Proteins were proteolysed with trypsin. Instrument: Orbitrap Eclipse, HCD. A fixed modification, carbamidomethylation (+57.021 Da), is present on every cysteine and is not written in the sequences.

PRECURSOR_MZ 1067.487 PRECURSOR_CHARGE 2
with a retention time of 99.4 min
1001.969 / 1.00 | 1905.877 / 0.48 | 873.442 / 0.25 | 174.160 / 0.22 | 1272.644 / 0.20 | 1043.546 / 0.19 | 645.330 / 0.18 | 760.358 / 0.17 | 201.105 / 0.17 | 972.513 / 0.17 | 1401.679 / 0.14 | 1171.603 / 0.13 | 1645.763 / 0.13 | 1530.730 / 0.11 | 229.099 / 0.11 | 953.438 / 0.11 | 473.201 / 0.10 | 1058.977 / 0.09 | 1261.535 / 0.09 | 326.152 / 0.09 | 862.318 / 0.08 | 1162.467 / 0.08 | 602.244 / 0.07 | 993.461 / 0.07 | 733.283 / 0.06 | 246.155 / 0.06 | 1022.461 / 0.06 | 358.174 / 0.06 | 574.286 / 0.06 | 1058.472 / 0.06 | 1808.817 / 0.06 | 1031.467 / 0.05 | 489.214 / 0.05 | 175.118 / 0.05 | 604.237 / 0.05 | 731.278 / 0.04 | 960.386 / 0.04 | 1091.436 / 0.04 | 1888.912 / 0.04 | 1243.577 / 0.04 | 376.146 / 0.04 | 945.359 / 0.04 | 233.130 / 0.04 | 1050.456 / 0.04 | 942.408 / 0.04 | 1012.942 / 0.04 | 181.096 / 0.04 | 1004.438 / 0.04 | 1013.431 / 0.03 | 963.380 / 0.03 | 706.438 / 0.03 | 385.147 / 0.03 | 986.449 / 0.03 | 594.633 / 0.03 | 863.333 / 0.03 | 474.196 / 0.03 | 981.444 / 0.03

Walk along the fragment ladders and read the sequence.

The neutral mass calculated from the precursor m/z 1067.487 and charge 2+ is 2132.959 Da.

Series: y; read from: C-terminus; start: water plus a proton (19.018):
y1 175.118: +156.100 = R
y2 246.155: +71.037 = A
y 574.286: +328.131 = a stretch that the mass alone does not identify
y 645.330: +71.044 = A
y 760.358: +115.028 = D
y 873.442: +113.084 = L/I
y 972.513: +99.071 = V
y 1043.546: +71.033 = A
y 1171.603: +128.057 = Q
y 1272.644: +101.041 = T
y 1401.679: +129.035 = E
y 1530.730: +129.051 = E
y 1645.763: +115.033 = D
y 1808.817: +163.054 = Y
y 1905.877: +97.060 = P
Last y ion to MH+: 228.09 = a gap that could be M + P, or N + N

The b series goes from the N-terminus, and its starting value is a proton (1.007):
b2 229.099: +228.092 = a gap that could be D + L/I, or E + V, or M + P, or N + N
b3 326.152: +97.053 = P
b4 489.214: +163.062 = Y
b5 604.237: +115.023 = D
b6 733.283: +129.046 = E
b7 862.318: +129.035 = E
b8 963.380: +101.062 = T
b9 1091.436: +128.056 = Q
b10 1162.467: +71.031 = A
b11 1261.535: +99.068 = V

These steps get as far as <gap 228.092>PYDEETQAVLDA<gap 328.131>AR, leaving the gaps open. Each L may be isoleucine.

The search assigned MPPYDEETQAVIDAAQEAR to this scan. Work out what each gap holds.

- MP: calculated 228.093, observed 228.092
- AQE: calculated 328.138, observed 328.131
Its calculated mass is 2132.968 Da, and the precursor gives 2132.959.

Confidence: 99%
Labelled peaks:
1001.969 → y18(2+)
1905.877 → y17
873.442 → y8
1272.644 → y12
1043.546 → y10
645.330 → y6
760.358 → y7
201.105 → a2
972.513 → y9
1401.679 → y13
1171.603 → y11
1645.763 → y15
1530.730 → y14
229.099 → b2
953.438 → y17(2+)
473.201 → int. PPYD
1058.977 → parent-17(2+)
1261.535 → b11
326.152 → b3
862.318 → b7
1162.467 → b10
602.244 → int. PPYDE
993.461 → y18-17(2+)
733.283 → b6
246.155 → y2
358.174 → y3-17
574.286 → y5
1058.472 → parent-18(2+)
1808.817 → y16
489.214 → b4
175.118 → y1
604.237 → b5
1091.436 → b9
376.146 → int. PYD
945.359 → b8-18
963.380 → b8